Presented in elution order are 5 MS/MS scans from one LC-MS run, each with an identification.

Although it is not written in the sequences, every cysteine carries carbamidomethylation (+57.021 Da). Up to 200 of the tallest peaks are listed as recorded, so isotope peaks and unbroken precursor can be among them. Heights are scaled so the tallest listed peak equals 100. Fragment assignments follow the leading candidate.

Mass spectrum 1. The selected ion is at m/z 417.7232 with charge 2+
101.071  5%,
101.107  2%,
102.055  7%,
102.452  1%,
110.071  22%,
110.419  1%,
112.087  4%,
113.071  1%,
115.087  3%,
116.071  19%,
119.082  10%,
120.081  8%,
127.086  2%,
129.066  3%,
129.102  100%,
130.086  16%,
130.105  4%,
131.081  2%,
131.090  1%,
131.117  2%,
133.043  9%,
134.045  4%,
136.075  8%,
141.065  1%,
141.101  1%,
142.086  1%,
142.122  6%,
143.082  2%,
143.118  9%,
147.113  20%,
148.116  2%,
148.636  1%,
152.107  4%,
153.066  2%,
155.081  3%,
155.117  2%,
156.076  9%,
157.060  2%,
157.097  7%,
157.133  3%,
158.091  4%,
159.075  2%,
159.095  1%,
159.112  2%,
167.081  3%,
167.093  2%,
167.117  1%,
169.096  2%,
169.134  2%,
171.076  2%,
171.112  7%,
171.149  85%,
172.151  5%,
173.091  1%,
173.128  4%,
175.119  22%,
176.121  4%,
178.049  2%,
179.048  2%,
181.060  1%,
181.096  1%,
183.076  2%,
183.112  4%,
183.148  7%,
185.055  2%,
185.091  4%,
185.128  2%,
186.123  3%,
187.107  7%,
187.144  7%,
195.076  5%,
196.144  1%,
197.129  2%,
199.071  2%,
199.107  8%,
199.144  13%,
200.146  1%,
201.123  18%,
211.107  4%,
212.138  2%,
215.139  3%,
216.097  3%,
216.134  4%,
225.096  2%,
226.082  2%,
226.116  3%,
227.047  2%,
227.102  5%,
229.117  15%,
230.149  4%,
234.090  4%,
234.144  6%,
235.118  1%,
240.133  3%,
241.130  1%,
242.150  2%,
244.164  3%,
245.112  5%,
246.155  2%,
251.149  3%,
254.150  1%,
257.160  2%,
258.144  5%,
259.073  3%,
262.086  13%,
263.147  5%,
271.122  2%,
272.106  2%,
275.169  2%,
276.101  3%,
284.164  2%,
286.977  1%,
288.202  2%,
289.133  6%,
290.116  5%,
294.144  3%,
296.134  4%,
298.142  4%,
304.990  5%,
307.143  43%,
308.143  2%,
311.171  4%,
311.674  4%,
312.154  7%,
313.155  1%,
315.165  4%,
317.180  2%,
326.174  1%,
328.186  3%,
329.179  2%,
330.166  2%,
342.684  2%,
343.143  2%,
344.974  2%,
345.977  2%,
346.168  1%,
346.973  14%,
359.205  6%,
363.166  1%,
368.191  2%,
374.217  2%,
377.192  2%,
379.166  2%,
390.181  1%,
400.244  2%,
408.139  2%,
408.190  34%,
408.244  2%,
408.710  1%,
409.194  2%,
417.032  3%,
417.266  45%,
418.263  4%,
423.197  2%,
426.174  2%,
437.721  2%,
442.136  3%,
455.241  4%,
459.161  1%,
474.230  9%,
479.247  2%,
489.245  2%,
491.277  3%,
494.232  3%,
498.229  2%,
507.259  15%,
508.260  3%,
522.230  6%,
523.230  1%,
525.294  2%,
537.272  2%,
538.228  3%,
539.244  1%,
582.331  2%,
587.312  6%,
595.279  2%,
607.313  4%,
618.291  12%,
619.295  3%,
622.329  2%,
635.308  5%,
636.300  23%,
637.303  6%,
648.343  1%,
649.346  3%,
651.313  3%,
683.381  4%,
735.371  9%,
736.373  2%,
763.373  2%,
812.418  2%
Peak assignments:
- y1, 147.11
- y2, 307.14
- y3, 408.19
- y4, 507.26
- y5, 636.30
- y6, 735.37
- y6(2+), 368.19
- b2, 199.14
- b3, 328.19
- y1-H2O, 129.10
- y1-NH3, 130.09
- y2-H2O, 289.13
- y2-NH3, 290.12
- y3-H2O, 390.18
- y4-H2O, 489.25
- y5-H2O, 618.29
- a2, 171.15
- int EVT-H2O, 312.15
- int EVT, 330.17
- Imm-K, 101.11
- Imm-E, 102.06
- Imm-C(cam), 133.04
- y1-H2O M+1, 130.11
- y1-NH3 M+1, 131.09
- y1 M+1, 148.12
- a2 M+1, 172.15
- b2 M+1, 200.15
- y2 M+1, 308.14
- int EVT-H2O M+1, 313.16
- y3 M+1, 409.19
- y4 M+1, 508.26
- y5-H2O M+1, 619.30
- y5 M+1, 637.30
- y6 M+1, 736.37
Candidate peptides:
* VVEVTCK - 99%
PTMs: only the fixed ones
Chemical formula: C35H63N9O12S
Mass error: +0.2 ppm

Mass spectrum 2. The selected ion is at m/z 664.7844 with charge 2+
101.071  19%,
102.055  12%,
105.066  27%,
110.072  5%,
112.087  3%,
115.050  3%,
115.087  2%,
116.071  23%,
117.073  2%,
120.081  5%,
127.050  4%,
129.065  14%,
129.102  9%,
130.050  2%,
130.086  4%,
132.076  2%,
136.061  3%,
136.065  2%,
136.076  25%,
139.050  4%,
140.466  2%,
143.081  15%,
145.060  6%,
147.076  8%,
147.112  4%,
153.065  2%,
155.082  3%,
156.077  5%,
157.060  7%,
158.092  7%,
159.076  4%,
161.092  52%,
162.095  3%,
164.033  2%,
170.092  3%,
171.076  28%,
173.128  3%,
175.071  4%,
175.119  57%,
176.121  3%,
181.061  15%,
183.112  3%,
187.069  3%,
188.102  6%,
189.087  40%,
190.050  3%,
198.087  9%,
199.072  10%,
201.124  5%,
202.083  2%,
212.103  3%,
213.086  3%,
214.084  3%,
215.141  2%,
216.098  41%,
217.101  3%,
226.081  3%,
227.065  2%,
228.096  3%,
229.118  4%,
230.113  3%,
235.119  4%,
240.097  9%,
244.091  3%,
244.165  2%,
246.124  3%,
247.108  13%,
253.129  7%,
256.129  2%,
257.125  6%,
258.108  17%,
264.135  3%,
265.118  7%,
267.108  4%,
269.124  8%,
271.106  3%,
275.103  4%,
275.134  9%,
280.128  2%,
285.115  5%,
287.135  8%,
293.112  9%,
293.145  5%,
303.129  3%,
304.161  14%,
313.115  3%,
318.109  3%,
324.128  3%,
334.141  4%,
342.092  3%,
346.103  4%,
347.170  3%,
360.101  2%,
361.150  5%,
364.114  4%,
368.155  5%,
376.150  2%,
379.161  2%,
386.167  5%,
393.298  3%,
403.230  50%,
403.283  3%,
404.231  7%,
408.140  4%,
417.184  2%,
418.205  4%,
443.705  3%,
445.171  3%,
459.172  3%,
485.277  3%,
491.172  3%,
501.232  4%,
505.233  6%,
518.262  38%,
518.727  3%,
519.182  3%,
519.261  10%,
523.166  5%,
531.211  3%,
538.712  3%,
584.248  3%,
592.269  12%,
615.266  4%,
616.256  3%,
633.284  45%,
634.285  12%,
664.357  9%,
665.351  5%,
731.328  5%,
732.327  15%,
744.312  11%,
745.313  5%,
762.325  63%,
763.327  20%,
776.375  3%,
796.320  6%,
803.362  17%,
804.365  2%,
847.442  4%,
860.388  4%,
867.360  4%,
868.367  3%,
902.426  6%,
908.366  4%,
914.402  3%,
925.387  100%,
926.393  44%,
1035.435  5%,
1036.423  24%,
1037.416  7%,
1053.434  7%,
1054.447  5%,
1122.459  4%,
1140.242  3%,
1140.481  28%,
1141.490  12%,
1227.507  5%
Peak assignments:
- y1, 175.12
- y2, 304.16
- y3, 403.23
- y5, 633.28
- y6, 762.33
- y7, 925.39
- y9, 1140.48
- y10, 1227.51
- b2, 189.09
- y1-NH3, 158.09
- y2-NH3, 287.14
- y4-NH3, 501.23
- y5-H2O, 615.27
- y5-NH3, 616.26
- y6-H2O, 744.31
- y7-NH3, 908.37
- y8-H2O, 1035.44
- y8-NH3, 1036.42
- y9-H2O, 1122.46
- b2-H2O, 171.08
- b3-H2O, 258.11
- b4-H2O, 386.17
- a2, 161.09
- int SS-CO, 147.08
- int SS-H2O, 157.06
- int SS, 175.07
- int SQ-CO, 188.10
- int SQ-H2O, 198.09
- int VE-CO, 201.12
- int SQ, 216.10
- int VE, 229.12
- int YE-CO, 265.12
- int YE-H2O, 275.10
- int YE, 293.11
- int SSQ, 303.13
- int EDD-H2O, 342.09
- int EDD, 360.10
- int SQY-H2O, 361.15
- int SQY, 379.16
- int YED, 408.14
- int EDDV, 459.17
- int YEDD, 523.17
- Imm-Q, 101.07
- Imm-E, 102.06
- Imm-R-NH3, 112.09
- Imm-Y, 136.08
- a2 M+1, 162.10
- y1 M+1, 176.12
- int SQ M+1, 217.10
- y3 M+1, 404.23
- y5 M+1, 634.29
- y6-H2O M+1, 745.31
- y6 M+1, 763.33
- y7 M+1, 926.39
- y9 M+1, 1141.49
Candidate peptides:
* TSSQYEDDVER - 99%
PTMs: none
Chemical formula: C53H81N15O25
Mass error: +1.1 ppm

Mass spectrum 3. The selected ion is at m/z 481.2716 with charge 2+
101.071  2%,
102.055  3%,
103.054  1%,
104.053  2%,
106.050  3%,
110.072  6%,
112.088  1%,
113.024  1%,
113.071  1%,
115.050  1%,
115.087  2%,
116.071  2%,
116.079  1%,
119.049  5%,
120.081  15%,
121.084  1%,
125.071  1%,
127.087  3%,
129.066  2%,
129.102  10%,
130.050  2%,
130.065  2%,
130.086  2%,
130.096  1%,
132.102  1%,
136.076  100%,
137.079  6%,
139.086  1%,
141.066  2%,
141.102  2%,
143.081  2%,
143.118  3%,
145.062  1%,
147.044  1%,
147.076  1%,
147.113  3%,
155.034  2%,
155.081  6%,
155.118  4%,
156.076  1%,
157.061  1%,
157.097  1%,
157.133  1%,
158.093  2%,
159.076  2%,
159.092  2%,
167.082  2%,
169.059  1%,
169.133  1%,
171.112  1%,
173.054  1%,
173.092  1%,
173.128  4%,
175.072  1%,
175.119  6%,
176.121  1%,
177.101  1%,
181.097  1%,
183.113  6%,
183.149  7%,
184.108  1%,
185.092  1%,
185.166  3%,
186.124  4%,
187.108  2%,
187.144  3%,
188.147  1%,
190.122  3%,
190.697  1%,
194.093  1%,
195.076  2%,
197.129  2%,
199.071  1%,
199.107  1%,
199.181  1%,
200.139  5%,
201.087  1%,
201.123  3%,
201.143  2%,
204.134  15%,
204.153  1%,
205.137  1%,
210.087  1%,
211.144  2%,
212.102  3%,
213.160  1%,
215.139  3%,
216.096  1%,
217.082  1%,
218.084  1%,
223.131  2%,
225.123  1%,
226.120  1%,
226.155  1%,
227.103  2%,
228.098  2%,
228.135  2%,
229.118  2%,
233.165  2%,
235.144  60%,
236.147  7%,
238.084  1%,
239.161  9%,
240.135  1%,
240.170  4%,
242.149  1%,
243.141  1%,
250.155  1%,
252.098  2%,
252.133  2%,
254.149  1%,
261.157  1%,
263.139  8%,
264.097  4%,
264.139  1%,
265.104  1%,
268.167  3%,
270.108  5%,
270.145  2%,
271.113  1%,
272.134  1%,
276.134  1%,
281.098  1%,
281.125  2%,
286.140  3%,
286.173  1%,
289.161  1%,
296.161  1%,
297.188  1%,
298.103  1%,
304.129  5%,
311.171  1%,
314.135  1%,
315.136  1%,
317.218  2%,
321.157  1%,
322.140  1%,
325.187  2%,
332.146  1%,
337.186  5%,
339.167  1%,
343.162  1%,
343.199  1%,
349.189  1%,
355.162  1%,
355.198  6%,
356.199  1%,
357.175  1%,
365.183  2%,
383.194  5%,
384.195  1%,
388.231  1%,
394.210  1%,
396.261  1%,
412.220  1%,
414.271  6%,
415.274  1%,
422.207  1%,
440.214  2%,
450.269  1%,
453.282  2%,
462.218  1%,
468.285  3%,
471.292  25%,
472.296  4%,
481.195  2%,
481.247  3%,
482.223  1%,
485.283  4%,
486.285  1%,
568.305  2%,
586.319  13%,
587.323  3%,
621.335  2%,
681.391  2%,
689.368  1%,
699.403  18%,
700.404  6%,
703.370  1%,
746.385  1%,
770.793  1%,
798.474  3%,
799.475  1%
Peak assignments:
- y1, 147.11
- y2, 204.13
- y3, 317.22
- y4, 414.27
- y5, 471.29
- y6, 586.32
- y7, 699.40
- y8, 798.47
- b2, 263.14
- y1-H2O, 129.10
- y1-NH3, 130.09
- y2-H2O, 186.12
- y2-NH3, 187.11
- y4-H2O, 396.26
- y6-H2O, 568.31
- y7-H2O, 681.39
- a2, 235.14
- int GP-CO, 127.09
- int IG-CO, 143.12
- int DG-CO, 145.06
- int GP, 155.08
- int IG, 171.11
- int DG, 173.05
- int PI-CO, 183.15
- int VI-CO, 185.17
- int ID-CO, 201.12
- int PI, 211.14
- int VI, 213.16
- int ID, 229.12
- int GPI, 268.17
- int DGP, 270.11
- int IDG, 286.14
- int GPIG, 325.19
- int IDGP, 383.19
- Imm-Y, 136.08
- Imm-Y M+1, 137.08
- y2 M+1, 205.14
- a2 M+1, 236.15
- b2 M+1, 264.14
- int DGP M+1, 271.11
- int IDGP M+1, 384.20
- y4 M+1, 415.27
- y5 M+1, 472.30
- y6 M+1, 587.32
- y7 M+1, 700.40
- y8 M+1, 799.48
Candidate peptides:
* YVIDGPIGK - 99%
PTMs: none
Chemical formula: C45H72N10O13
Mass error: +0.6 ppm

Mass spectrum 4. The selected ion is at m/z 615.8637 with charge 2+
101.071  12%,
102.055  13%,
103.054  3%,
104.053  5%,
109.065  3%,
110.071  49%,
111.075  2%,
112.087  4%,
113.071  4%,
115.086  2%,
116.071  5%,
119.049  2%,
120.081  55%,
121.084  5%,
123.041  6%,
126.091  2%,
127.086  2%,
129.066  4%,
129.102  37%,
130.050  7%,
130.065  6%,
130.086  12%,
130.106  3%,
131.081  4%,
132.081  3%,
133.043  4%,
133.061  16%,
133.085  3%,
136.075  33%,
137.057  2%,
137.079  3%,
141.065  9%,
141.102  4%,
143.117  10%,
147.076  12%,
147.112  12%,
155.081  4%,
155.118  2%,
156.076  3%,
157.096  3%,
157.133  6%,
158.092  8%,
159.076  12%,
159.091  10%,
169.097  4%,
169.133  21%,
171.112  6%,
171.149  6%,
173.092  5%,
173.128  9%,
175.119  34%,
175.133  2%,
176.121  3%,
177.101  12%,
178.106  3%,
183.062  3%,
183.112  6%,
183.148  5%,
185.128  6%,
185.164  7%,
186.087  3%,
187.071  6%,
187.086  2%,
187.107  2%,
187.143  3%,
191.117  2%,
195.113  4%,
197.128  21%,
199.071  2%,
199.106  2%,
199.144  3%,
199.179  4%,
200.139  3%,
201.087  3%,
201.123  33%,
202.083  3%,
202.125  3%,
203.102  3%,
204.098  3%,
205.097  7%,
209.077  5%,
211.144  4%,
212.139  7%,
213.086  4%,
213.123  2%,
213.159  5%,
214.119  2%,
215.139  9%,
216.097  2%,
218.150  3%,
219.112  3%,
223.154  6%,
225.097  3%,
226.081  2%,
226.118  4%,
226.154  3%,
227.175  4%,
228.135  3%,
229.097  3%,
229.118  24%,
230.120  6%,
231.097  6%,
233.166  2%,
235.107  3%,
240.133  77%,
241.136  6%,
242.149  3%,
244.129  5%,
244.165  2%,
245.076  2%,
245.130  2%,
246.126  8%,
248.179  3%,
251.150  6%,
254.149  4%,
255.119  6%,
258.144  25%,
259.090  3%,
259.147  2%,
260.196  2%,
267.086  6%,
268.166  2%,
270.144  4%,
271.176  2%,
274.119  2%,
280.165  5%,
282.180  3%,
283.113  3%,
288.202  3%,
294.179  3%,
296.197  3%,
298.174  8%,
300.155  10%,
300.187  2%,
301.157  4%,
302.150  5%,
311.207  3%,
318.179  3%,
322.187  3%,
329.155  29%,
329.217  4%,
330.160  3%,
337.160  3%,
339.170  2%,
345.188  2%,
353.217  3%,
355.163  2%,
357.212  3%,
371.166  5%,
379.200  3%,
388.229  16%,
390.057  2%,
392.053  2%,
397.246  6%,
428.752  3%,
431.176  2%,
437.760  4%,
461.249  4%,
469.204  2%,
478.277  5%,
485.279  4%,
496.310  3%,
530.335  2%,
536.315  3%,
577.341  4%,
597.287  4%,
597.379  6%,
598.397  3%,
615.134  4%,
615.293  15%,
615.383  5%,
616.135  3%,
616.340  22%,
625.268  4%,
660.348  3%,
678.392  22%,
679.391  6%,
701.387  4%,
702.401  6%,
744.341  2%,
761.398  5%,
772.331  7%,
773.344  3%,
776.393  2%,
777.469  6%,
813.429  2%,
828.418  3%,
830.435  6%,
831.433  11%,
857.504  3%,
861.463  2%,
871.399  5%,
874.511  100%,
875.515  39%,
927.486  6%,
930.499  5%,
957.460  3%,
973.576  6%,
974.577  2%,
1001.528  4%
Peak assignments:
- y1, 175.12
- y2, 322.19
- y4, 478.28
- y5, 577.34
- y6, 678.39
- y8, 874.51
- y8(2+), 437.76
- y9, 973.58
- b2, 159.08
- b3, 258.14
- b4, 357.21
- y1-NH3, 158.09
- y4-NH3, 461.25
- y8-H2O(2+), 428.75
- b2-H2O, 141.07
- b3-H2O, 240.13
- a2, 131.08
- a4, 329.22
- int PVT-H2O, 280.17
- int VVP, 296.20
- int PVT, 298.17
- int TVVP, 397.25
- int PVTVV, 496.31
- Imm-R-NH3, 112.09
- Imm-F, 120.08
- Imm-F M+1, 121.08
- y1 M+1, 176.12
- b3-H2O M+1, 241.14
- b3 M+1, 259.15
- y6 M+1, 679.39
- y8 M+1, 875.52
- y9 M+1, 974.58
Candidate peptides:
* GTVVPVTVVGFR - 99%
PTMs: none
Chemical formula: C57H95N15O15
Mass error: -0.3 ppm

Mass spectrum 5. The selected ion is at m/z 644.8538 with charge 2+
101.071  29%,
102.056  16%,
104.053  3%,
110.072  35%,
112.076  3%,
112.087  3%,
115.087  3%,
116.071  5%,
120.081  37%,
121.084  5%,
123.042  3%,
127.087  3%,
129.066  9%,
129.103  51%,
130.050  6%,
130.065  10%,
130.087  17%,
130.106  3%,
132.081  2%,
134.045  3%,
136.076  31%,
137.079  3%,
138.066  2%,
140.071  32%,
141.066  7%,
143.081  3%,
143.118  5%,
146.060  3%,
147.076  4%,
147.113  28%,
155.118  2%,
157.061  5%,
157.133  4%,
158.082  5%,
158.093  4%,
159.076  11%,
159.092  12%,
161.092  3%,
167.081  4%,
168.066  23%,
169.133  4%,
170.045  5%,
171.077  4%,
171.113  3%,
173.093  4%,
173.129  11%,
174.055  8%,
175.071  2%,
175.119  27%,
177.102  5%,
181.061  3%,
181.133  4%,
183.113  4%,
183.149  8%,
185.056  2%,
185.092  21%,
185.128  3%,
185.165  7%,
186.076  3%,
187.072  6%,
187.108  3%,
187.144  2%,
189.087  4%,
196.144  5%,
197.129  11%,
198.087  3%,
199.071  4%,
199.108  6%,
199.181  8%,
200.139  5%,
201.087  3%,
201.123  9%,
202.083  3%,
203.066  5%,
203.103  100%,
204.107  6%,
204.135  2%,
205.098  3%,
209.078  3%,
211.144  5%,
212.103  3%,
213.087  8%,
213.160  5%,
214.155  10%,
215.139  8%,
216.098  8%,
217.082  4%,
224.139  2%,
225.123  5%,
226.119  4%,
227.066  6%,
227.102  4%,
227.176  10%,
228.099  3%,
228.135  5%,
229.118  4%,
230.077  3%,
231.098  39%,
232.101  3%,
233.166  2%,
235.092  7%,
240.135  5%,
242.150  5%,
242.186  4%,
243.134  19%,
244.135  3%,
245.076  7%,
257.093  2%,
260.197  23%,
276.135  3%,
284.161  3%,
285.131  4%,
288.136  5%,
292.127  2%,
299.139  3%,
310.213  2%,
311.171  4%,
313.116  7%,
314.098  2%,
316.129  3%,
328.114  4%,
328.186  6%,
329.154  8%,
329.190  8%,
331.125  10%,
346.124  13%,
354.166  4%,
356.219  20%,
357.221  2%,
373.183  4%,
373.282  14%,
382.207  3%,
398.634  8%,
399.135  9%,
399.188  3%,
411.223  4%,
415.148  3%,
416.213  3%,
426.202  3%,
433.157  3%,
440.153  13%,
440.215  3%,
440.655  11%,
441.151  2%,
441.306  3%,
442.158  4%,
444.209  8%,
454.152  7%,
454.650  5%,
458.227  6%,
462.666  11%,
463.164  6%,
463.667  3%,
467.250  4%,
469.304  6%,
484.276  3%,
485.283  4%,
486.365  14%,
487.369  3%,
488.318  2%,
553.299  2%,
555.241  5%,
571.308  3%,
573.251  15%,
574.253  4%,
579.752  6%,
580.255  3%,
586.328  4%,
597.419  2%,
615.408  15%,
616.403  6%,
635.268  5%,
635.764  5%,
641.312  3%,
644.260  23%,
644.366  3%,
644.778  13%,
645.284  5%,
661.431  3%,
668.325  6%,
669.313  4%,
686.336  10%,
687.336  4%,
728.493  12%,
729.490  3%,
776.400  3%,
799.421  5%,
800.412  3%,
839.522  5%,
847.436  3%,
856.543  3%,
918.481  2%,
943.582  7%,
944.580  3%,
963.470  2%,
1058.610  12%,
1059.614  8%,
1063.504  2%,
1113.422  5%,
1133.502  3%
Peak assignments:
- y1, 147.11
- y2, 260.20
- y3, 373.28
- y4, 486.37
- y5, 615.41
- y6, 728.49
- y7, 856.54
- y8, 943.58
- y9, 1058.61
- b2, 231.10
- b3, 346.12
- b4, 433.16
- y1-H2O, 129.10
- y1-NH3, 130.09
- y2-H2O, 242.19
- y7-NH3, 839.52
- b2-H2O, 213.09
- b3-H2O, 328.11
- b4-H2O, 415.15
- a2, 203.10
- int DSQ-H2O, 313.12
- int DSQ, 331.13
- int IEL, 356.22
- int DSQI, 444.21
- int SQIE, 458.23
- int IELL, 469.30
- int QIEL, 484.28
- Imm-Q, 101.07
- Imm-E, 102.06
- a2 M+1, 204.11
- b2 M+1, 232.10
- int IEL M+1, 357.22
- y4 M+1, 487.37
- y6 M+1, 729.49
- y8 M+1, 944.58
- y9 M+1, 1059.61
Candidate peptides:
* TEDSQIELLLK - 99%
PTMs: none
Chemical formula: C56H97N13O21
Mass error: +0.7 ppm

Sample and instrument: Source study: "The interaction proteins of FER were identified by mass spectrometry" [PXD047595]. The sample was prepared from Arabidopsis thaliana. Digest: trypsin. Which instrument and fragmentation? Q Exactive Plus and HCD.